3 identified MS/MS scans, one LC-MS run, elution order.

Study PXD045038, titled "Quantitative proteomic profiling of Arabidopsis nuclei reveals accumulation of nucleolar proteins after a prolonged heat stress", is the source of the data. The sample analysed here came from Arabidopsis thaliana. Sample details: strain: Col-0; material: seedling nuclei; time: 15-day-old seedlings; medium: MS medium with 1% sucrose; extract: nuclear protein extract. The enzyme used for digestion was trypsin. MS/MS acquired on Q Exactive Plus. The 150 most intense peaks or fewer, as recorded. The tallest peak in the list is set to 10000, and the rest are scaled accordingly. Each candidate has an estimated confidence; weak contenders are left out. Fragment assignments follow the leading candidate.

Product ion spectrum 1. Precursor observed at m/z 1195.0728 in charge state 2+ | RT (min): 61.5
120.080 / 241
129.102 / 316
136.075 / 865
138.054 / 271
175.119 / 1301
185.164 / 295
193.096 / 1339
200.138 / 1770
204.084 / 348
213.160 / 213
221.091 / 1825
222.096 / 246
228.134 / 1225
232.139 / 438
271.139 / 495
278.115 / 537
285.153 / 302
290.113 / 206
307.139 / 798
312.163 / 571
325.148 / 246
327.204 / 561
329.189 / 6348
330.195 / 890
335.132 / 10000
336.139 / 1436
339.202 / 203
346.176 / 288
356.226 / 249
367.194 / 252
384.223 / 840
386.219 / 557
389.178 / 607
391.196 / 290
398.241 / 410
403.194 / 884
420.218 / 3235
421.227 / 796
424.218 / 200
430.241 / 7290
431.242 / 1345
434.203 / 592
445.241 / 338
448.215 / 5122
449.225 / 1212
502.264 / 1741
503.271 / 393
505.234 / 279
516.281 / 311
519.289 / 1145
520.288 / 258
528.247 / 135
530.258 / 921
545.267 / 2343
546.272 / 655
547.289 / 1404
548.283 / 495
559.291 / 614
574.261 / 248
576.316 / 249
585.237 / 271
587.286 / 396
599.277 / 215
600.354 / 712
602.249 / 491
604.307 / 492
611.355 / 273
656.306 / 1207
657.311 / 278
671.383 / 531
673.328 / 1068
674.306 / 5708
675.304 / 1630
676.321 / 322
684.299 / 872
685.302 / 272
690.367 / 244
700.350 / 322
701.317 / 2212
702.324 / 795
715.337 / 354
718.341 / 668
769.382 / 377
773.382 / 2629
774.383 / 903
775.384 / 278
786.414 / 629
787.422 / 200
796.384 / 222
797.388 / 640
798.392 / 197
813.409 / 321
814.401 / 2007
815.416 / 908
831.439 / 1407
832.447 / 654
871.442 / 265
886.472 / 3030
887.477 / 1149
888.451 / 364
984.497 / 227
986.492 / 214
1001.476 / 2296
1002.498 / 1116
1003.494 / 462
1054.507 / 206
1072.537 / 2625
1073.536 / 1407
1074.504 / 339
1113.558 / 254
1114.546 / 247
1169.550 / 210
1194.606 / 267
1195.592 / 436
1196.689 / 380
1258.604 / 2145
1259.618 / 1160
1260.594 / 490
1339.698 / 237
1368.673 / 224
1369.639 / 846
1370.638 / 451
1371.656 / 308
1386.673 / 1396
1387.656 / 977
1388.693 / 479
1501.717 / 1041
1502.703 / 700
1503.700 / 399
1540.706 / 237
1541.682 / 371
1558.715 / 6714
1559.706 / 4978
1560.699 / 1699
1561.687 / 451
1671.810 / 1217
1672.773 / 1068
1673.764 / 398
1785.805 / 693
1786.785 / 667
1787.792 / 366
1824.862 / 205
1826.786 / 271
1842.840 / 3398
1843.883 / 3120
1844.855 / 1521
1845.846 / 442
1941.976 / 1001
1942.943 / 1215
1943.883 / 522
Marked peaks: 175.119: y(1), 232.139: y(2), 329.189: y(3), 430.241: y(4), 545.267: y(5), 674.306: y(6), 773.382: y(7), 886.472: y(8), 1001.476: y(9), 1072.537: y(10), 1258.604: y(11), 1386.673: y(12), 1501.717: y(13), 1558.715: y(14), 1671.810: y(15), 1785.805: y(16), 1842.840: y(17), 221.091: b(2), 335.132: b(3), 448.215: b(4), 547.289: b(5), 604.307: b(6), 718.341: b(7), 831.439: b(8), 888.451: b(9), 1844.855: b(17), 312.163: y(3)-NH3, 528.247: y(5)-NH3, 656.306: y(6)-H2O, 1054.507: y(10)-H2O, 1368.673: y(12)-H2O, 1369.639: y(12)-NH3, 1540.706: y(14)-H2O, 1541.682: y(14)-NH3, 1824.862: y(17)-H2O, 530.258: b(5)-NH3, 587.286: b(6)-NH3, 700.350: b(7)-H2O, 701.317: b(7)-NH3, 813.409: b(8)-H2O, 814.401: b(8)-NH3, 871.442: b(9)-NH3, 193.096: a(2), 307.139: a(3), 519.289: a(5), 576.316: a(6), 185.164: IV-CO internal, 200.138: NI-CO internal, 213.160: IV internal, 228.134: NI internal, 271.139: VGN internal, 285.153: GNI internal, 327.204: NIV internal, 384.223: NIVG internal, 391.196: YNI internal, 136.075: immonium Y, 222.096: b(2) isotope, 330.195: y(3) isotope, 336.139: b(3) isotope, 431.242: y(4) isotope, 520.288: a(5) isotope, 546.272: y(5) isotope, 657.311: y(6)-H2O isotope, 675.304: y(6) isotope, 702.324: b(7)-NH3 isotope, 774.383: y(7) isotope, 775.384: y(7) 2nd isotope, 832.447: b(8) isotope, 887.477: y(8) isotope, 1073.536: y(10) isotope, 1259.618: y(11) isotope, 1370.638: y(12)-NH3 isotope, 1559.706: y(14) isotope, 1560.699: y(14) 2nd isotope, 1845.846: b(17) isotope
Match: GYNIVGNIGDQWADLVEDTPGR (99%)
Matched intensity: 73%; Bonds covered: 20 of 21

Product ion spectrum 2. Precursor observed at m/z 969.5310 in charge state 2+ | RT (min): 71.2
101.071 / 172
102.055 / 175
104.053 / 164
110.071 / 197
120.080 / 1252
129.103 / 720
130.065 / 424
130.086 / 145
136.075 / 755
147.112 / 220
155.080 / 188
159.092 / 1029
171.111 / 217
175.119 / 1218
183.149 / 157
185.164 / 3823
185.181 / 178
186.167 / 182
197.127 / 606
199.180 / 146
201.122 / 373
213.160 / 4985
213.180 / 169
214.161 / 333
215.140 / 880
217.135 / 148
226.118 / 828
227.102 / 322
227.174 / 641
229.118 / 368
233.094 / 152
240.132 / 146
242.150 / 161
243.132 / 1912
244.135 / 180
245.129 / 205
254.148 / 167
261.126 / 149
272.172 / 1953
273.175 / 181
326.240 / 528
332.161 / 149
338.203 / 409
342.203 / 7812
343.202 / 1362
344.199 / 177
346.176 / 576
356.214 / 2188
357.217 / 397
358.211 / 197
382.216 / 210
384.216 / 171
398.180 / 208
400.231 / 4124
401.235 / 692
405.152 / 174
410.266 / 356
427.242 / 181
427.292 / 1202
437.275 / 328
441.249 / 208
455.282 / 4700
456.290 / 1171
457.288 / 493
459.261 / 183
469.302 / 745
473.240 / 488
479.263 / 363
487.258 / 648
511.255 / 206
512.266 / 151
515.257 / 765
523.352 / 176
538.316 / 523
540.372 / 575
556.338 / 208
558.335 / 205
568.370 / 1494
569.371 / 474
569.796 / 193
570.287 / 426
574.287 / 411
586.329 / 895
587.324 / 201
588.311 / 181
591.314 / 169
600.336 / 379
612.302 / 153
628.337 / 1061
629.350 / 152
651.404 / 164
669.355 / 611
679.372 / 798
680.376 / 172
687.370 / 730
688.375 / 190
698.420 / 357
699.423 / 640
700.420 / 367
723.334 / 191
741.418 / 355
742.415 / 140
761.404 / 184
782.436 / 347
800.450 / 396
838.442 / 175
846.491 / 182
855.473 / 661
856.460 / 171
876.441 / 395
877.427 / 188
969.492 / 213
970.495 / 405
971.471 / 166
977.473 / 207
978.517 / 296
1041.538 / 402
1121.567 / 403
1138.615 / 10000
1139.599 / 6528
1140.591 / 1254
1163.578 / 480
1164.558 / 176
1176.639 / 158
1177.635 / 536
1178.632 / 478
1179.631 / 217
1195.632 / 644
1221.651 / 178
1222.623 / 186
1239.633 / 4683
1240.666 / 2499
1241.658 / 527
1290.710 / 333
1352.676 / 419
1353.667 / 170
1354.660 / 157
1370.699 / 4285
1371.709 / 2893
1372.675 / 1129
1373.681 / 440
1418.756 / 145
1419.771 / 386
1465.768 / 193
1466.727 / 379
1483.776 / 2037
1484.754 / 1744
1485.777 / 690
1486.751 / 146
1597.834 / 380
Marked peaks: 175.119: y(1), 272.172: y(2), 400.231: y(3), 515.257: y(4), 628.337: y(5), 741.418: y(6), 855.473: y(7), 1041.538: y(8), 1138.615: y(9), 569.796: y(9)^2, 1239.633: y(10), 1370.699: y(11), 1483.776: y(12), 213.160: b(2), 342.203: b(3), 455.282: b(4), 568.370: b(5), 699.423: b(6), 800.450: b(7), 838.442: y(7)-NH3, 512.266: y(8)-H2O^2, 1121.567: y(9)-NH3, 1221.651: y(10)-H2O, 1222.623: y(10)-NH3, 1352.676: y(11)-H2O, 1465.768: y(12)-H2O, 1466.727: y(12)-NH3, 437.275: b(4)-H2O, 782.436: b(7)-H2O, 185.164: a(2), 427.292: a(4), 199.180: IL-CO internal, 201.122: ID-CO internal, 215.140: IE-CO internal, 226.118: QP internal, 227.174: IL internal, 229.118: ID internal, 233.094: MT internal, 243.132: IE internal, 398.180: PWN internal, 459.261: ILMT internal, 469.302: IEIL internal, 487.258: EILM internal, 101.071: immonium Q, 102.055: immonium E, 104.053: immonium M, 159.092: immonium W, 186.167: a(2) isotope, 214.161: b(2) isotope, 244.135: IE internal isotope, 273.175: y(2) isotope, 401.235: y(3) isotope, 456.290: b(4) isotope, 569.371: b(5) isotope, 700.420: b(6) isotope, 742.415: y(6) isotope, 1353.667: y(11)-H2O isotope, 1354.660: y(11)-H2O 2nd isotope, 1371.709: y(11) isotope
Match: VIEILMTPWNIIDQPR (99%)
Matched intensity: 63%; Bonds covered: 14 of 15

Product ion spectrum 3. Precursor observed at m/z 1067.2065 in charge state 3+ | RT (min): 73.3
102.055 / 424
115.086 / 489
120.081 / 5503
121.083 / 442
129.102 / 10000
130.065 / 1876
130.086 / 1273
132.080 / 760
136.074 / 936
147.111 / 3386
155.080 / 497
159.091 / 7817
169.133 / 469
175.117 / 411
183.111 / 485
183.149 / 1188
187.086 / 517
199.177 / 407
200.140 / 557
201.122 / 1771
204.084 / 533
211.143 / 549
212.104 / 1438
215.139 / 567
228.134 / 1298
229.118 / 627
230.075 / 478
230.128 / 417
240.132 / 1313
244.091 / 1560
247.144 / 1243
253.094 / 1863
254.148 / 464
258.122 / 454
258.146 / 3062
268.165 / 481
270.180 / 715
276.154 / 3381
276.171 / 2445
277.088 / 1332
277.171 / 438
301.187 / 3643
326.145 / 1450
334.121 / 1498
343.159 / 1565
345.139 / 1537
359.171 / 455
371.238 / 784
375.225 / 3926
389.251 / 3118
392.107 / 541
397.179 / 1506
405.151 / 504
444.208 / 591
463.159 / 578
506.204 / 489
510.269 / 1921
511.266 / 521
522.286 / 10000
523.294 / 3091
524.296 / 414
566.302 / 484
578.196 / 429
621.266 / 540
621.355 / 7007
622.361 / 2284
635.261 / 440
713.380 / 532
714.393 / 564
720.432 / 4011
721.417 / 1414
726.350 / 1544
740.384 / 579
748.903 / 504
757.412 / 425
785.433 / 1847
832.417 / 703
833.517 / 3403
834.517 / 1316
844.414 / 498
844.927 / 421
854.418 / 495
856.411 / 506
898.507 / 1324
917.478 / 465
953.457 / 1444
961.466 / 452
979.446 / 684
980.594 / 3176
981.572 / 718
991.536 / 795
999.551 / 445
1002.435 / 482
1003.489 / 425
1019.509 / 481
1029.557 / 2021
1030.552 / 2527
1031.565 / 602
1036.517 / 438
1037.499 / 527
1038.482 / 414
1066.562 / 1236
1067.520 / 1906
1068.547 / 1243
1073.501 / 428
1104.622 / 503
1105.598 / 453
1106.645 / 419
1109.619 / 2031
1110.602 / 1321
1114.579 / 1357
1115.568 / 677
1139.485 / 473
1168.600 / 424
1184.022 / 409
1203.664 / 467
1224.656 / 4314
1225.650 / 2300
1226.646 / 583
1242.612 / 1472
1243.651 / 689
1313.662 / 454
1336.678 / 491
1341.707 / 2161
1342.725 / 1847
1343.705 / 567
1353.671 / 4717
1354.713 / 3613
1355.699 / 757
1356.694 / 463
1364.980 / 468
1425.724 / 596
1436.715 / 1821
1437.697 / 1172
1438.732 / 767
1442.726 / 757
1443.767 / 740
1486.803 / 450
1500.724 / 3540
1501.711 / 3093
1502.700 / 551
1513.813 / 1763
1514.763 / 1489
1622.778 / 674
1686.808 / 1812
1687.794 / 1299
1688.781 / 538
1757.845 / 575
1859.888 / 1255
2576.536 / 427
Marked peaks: 147.111: y(1), 276.154: y(2), 375.225: y(3), 522.286: y(4), 621.355: y(5), 720.432: y(6), 833.517: y(7), 980.594: y(8), 1109.619: y(9), 1224.656: y(10), 1353.671: y(11), 1500.724: y(12), 1686.808: y(13), 1757.845: y(14), 276.171: b(2), 389.251: b(3), 714.393: b(6), 785.433: b(7), 898.507: b(8), 999.551: b(9), 1114.579: b(10), 1341.707: b(12), 1513.813: b(14), 757.412: b(14)^2, 129.102: y(1)-H2O, 130.086: y(1)-NH3, 258.146: y(2)-H2O, 1336.678: y(11)-NH3, 371.238: b(3)-H2O, 1425.724: b(13)-NH3, 713.380: b(13)-NH3^2, 748.903: b(14)-NH3^2, 1037.499: b(18)-NH3^2, 183.111: VT-H2O internal, 183.149: LP-CO internal, 200.140: QV-CO internal, 201.122: VT internal, 211.143: LP internal, 212.104: PN internal, 215.139: LT internal, 228.134: QV internal, 229.118: VE internal, 230.128: AW-CO internal, 244.091: DQ internal, 247.144: VF internal, 258.122: AW internal, 326.145: PNN internal, 334.121: WM(+15.99) internal, 343.159: DQV internal, 345.139: TDQ internal, 359.171: TAW internal, 397.179: PNNA internal, 444.208: TDQV internal, 506.204: TAWM(+15.99) internal, 510.269: PNNAL internal, 102.055: immonium E, 120.081: immonium F, 159.091: immonium W, 121.083: immonium F isotope, 622.361: y(5) isotope, 834.517: y(7) isotope, 1225.650: y(10) isotope, 1226.646: y(10) 2nd isotope
Match: FKLPNNALTDQVTAWM(+15.99)EDEFLVVFVEK (99%)
Matched intensity: 63%; Bonds covered: 22 of 26; From protein: 18.5 kDa class IV heat shock protein (HSP18.5, O64564); Protein positions: 108-134